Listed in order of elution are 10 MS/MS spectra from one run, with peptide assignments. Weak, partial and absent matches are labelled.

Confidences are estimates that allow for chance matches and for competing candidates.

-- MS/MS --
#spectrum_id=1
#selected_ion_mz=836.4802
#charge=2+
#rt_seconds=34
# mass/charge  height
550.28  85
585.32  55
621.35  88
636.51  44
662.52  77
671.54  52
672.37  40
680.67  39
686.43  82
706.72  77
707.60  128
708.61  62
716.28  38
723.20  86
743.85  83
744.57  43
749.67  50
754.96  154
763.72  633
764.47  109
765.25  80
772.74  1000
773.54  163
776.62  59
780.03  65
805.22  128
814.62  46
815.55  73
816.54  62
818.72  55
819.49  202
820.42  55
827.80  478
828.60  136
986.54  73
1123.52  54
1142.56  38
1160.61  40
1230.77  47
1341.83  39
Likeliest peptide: KGKQANTEERKAALK
Probability correct: 0.99
Other possibilities: none close
Peaks accounted for:
686.43	y6+
815.55	y7+
1230.77	y11+
743.85	y13++
772.74	y14++
986.54	b9+
763.72	b14++ or y14-H2O++
827.80	precursor-H2O++

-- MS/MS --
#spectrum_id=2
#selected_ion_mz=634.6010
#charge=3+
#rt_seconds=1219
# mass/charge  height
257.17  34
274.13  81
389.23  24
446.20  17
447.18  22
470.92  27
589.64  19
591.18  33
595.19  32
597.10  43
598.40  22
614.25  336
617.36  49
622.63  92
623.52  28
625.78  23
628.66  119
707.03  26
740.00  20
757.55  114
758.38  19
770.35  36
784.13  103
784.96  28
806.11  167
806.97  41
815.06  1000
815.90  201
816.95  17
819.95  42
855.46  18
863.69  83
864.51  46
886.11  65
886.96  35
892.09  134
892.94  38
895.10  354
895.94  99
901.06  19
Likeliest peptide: LC[+57.0215]DTMNEKC[+57.0215]KPTC[+57.0215]SGT
Probability correct: 0.99
Other possibilities: none close
Peaks accounted for:
622.63	y6+
707.03	y12++
757.55	y13++
815.06	y14++
895.10	y15++
274.13	b2+
389.23	b3+
819.95	b13++
863.69	b14++
892.09	b15++
806.11	y14-H2O++
886.11	y15-H2O++
628.66	precursor-H2O+++
623.52	y6+ isotope

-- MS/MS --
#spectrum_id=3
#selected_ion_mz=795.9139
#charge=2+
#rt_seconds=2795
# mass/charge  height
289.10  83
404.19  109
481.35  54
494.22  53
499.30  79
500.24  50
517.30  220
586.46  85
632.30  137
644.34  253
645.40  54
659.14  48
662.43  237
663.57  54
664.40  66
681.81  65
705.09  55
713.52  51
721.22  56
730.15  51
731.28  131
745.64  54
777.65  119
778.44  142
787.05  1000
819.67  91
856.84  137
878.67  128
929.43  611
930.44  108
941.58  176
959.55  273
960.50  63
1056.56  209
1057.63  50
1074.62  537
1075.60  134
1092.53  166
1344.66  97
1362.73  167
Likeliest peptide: EKKIYPTVN[+0.9840]C[+57.0215]QPL
Probability correct: 0.99
Other possibilities: none close
Peaks accounted for:
517.30	y4+
632.30	y5+
731.28	y6+
929.43	y8+
1092.53	y9+
662.43	b5+
959.55	b8+
1074.62	b9+
1362.73	b11+
681.81	b11++
481.35	b4-H2O+
644.34	b5-H2O+
941.58	b8-H2O+
1056.56	b9-H2O+
1344.66	b11-H2O+
787.05	precursor-H2O++
663.57	b5+ isotope
930.44	y8+ isotope
960.50	b8+ isotope
1075.60	b9+ isotope

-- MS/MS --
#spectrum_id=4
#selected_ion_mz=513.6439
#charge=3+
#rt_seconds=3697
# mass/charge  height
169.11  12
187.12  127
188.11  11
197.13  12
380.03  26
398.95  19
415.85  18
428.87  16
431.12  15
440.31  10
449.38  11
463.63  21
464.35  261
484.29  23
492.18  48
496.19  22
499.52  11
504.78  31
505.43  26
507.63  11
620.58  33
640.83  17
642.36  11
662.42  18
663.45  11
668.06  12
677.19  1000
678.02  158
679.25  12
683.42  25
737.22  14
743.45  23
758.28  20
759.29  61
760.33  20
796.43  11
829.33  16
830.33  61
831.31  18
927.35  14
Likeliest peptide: KLSSPAVITDKVIPA
Probability correct: 0.99
Other possibilities: none close
Peaks accounted for:
187.12	y2+
743.45	y7+
683.42	b7+
620.58	b12++
677.19	b13++
504.78	y10-H2O++
496.19	b5-NH3+

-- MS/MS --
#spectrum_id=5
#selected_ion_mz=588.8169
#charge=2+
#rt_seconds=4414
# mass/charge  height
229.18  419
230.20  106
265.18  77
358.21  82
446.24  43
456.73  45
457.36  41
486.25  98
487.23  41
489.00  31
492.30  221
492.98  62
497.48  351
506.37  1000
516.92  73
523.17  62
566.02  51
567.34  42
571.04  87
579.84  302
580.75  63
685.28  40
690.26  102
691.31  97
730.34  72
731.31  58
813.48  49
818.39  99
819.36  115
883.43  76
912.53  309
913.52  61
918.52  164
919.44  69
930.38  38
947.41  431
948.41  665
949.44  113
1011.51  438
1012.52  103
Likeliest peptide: GSNPN[+0.9840]LTKVVF
Probability correct: 0.85
Other possibilities: GSN[+0.9840]PNLTKVVF (prob. 0.05)
Too few site-determining ions to place the modification firmly.
Peaks accounted for, assuming the first:
265.18	y2+
492.30	y4+
918.52	y8+
516.92	y9++
685.28	b7+
813.48	b8+
912.53	b9+
456.73	b9++
1011.51	b10+
506.37	b10++
567.34	b6-NH3+
579.84	precursor-H2O++
913.52	b9+ isotope
919.44	y8+ isotope
1012.52	b10+ isotope

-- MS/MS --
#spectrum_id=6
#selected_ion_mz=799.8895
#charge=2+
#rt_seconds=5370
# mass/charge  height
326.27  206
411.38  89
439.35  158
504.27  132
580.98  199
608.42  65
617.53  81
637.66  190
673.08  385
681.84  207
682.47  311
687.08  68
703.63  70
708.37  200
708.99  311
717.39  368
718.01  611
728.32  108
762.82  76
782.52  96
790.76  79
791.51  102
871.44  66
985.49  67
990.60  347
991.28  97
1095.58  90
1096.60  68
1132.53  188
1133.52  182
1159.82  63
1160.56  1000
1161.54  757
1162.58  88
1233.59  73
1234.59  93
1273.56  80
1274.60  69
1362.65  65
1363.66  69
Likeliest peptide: AQVAAN[+0.9840]ATKEFTEAF
Probability correct: 0.70
Other possibilities: AQ[+0.9840]VAANATKEFTEAF (prob. 0.15)
Too few site-determining ions to place the modification firmly.
Peaks accounted for, assuming the first:
871.44	y7+
728.32	b8+
985.49	b10+
1132.53	b11+
1233.59	b12+
617.53	b12++
1362.65	b13+
681.84	b13++
717.39	b14++
790.76	precursor-H2O++
1363.66	b13+ isotope

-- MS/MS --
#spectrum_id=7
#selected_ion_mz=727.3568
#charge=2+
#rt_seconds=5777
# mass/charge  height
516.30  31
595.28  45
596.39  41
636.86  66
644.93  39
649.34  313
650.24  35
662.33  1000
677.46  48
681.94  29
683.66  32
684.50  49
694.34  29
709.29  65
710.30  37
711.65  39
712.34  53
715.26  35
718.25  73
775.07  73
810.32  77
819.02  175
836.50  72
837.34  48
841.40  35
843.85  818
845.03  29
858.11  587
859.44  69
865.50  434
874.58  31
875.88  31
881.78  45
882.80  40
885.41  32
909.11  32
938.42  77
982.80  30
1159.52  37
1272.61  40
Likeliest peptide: TISN[+0.9840]VTLEDQGIY
Probability correct: 0.85
Other possibilities: none close
Peaks accounted for:
595.28	y5+
938.42	y8+
516.30	b5+
859.44	b8+
1159.52	b11+
1272.61	b12+
712.34	b7-H2O+
841.40	b8-H2O+

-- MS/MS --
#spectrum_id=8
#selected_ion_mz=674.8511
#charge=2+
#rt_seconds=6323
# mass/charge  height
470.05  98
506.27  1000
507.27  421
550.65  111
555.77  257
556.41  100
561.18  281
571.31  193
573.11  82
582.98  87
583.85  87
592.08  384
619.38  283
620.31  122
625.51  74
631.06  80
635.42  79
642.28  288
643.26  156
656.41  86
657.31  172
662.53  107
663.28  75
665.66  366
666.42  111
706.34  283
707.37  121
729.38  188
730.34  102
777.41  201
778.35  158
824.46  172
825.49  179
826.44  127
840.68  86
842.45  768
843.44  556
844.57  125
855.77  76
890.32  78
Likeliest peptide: SQNQIASLPSGVF at M+1
Probability correct: 0.90
Other possibilities: none close
Peaks accounted for:
506.27	y5+
619.38	y6+
706.34	y7+
777.41	y8+
571.31	b5+
642.28	b6+
729.38	b7+
842.45	b8+
824.46	b8-H2O+
665.66	precursor-H2O++
507.27	y5+ isotope
620.31	y6+ isotope
643.26	b6+ isotope
707.37	y7+ isotope
730.34	b7+ isotope

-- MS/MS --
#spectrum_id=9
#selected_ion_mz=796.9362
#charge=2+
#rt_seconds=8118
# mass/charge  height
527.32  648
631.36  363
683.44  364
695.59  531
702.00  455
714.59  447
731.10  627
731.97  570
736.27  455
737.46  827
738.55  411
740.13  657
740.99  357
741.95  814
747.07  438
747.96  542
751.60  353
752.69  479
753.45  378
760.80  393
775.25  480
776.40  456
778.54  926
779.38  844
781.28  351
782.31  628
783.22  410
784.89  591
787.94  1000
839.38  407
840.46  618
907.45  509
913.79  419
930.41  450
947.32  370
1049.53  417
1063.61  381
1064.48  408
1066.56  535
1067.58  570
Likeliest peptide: NLNAINLCPLPKPW
Probability correct: 0.90
Other possibilities: none close
Peaks accounted for:
527.32	y4+
737.46	y6+
840.46	y7+
1067.58	y9+
683.44	y12++
740.13	y13++
1066.56	b10+
787.94	precursor-H2O++
738.55	y6+ isotope

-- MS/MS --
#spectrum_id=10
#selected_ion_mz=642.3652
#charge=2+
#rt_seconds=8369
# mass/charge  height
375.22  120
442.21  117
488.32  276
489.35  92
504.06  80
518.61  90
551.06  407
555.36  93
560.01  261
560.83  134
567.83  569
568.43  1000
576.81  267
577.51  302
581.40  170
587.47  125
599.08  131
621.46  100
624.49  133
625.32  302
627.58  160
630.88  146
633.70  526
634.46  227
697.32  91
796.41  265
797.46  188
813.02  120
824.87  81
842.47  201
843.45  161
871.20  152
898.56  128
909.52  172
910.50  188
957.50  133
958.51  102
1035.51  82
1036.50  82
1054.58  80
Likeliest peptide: ALAADPSAVIGSVL
Probability correct: 0.90
Other possibilities: none close
Peaks accounted for:
375.22	y4+
488.32	y5+
587.47	y6+
842.47	y9+
957.50	y10+
442.21	b5+
697.32	b8+
796.41	b9+
909.52	b10+
1035.51	b12-H2O+
633.70	precursor-H2O++
489.35	y5+ isotope
958.51	y10+ isotope

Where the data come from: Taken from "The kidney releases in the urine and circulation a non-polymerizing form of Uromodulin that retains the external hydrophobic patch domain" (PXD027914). Organism(s): Homo sapiens. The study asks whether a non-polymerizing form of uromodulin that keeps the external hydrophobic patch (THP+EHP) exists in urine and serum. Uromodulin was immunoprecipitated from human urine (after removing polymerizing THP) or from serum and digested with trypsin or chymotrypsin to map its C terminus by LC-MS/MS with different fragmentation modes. Sample details: method: Orbitrap Fusion Lumos, chymotrypsin digest, CID. The enzyme used for digestion was chymotrypsin. Frag. method: CID. Fragment masses are of low resolution, good to about 0.5 m/z.